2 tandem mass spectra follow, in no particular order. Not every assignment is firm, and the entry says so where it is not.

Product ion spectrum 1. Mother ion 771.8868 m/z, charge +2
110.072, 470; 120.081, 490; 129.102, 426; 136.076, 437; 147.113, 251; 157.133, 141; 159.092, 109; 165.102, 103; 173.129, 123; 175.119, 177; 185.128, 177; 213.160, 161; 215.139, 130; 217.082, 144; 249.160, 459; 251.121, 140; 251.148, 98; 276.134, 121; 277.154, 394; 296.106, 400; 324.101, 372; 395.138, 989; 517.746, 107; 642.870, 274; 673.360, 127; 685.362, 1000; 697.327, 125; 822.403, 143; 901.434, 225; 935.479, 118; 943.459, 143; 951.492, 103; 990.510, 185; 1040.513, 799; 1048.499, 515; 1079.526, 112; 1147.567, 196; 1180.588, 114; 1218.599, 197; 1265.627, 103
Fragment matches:
y1 +R: 175.12
y6: 697.33
y8 +FV: 943.46
y9 +P: 1040.51
b2 +AL: 185.13
a2: 157.13
imm. F: 120.08
imm. Y: 136.08
Suggested sequence: ALTDTPFVNGTSYR via the M+1 peak
Certainty: 80%

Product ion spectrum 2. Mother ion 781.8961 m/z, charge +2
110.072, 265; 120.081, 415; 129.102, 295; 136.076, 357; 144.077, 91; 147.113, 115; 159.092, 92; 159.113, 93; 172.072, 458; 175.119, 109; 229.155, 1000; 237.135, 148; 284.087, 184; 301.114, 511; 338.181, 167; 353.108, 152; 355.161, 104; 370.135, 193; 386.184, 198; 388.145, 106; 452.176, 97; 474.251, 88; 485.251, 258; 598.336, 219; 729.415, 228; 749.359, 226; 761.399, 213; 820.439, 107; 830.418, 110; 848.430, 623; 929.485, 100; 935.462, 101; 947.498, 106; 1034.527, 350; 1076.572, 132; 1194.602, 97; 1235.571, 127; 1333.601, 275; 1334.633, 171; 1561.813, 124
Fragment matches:
y2 +PL: 229.16
y9: 1076.57
b2 +NG: 172.07
b3 +E: 301.11
b4 +S: 388.15
b11: 1235.57
b12 +V: 1334.63
b3-NH3: 284.09
b4-H2O: 370.14
a2: 144.08
internal HV: 237.14
internal THV: 338.18
internal FTH: 386.18
internal FTHV: 485.25
imm. H: 110.07
imm. F: 120.08
imm. Y: 136.08
Suggested sequence: NGESVSYLFTHVPL
Certainty: 90%
Matched intensity: 54% | Protein match: ribose-phosphate diphosphokinase (NEMVEDRAFT_v1g180130, A7RNC7) | Species: Nematostella vectensis

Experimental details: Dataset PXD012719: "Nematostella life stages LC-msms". Species sampled: Nematostella vectensis. Protease for the digest: trypsin. The mass spectrometer was Q Exactive. Fragment m/z values are singly charged equivalents where a charge could be assigned, and as recorded otherwise.